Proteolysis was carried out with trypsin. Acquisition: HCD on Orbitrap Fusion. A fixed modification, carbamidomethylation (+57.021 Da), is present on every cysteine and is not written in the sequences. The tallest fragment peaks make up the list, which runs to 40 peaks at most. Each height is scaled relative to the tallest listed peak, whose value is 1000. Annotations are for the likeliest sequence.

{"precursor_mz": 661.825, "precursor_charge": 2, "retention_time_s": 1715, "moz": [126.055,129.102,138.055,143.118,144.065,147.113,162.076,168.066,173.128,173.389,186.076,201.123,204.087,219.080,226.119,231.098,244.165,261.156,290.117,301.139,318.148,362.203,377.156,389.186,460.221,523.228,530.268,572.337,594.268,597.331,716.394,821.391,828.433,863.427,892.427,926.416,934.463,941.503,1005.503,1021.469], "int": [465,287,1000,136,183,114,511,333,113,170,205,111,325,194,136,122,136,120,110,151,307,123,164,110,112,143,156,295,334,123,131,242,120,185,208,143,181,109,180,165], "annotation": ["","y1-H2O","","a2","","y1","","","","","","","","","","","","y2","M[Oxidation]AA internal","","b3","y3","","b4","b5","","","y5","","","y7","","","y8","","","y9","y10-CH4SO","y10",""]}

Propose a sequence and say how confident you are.
AVM[Oxidation]AAM[Oxidation]GSPLTNK
Est. probability: 99%